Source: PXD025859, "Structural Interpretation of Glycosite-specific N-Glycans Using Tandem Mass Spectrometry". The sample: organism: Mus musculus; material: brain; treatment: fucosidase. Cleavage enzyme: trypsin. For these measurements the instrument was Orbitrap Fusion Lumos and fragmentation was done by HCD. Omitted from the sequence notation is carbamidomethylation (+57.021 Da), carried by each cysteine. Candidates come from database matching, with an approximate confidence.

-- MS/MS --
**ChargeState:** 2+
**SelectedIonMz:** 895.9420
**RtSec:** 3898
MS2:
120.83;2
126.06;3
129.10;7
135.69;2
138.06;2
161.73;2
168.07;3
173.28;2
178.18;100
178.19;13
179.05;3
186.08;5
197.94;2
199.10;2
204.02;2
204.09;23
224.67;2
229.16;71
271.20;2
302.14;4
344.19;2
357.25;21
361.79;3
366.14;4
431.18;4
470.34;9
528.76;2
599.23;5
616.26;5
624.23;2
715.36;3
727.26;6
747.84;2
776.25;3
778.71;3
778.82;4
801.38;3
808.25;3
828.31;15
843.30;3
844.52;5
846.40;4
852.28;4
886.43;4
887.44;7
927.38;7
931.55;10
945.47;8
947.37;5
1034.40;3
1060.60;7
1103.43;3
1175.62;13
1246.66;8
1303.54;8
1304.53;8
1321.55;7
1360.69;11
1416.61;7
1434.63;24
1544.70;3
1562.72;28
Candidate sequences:
  SDVENADESSSSILKPL: 0.99
Modifications: none; Molecular formula: C74H123N19O32; Error: +6.3 ppm; Matched intensity: 52%; Backbone bonds with an ion: 11 of 16; Precursor neutral mass: 1789.869 Da; Termini: one end was not made by the enzyme; Residues the ladder does not order: S1-V3, S11-I13, P16-L17
Fragment assignments: {"229.16": "y2", "1562.72": "b15", "1434.63": "b14", "357.25": "y3", "1175.62": "y11", "1360.69": "y13", "931.55": "y9", "470.34": "y4", "1246.66": "y12", "1304.53": "b13-NH3", "1303.54": "b13-H2O", "1416.61": "b14-H2O", "1321.55": "b13", "887.44": "precursor-NH3²⁺", "1060.60": "y10", "844.52": "y8", "616.26": "b6", "599.23": "b6-NH3", "947.37": "b9", "302.14": "b3", "431.18": "b4", "1034.40": "b10", "843.30": "b8-NH3", "1103.43": "b11-H2O", "1544.70": "b15-H2O"}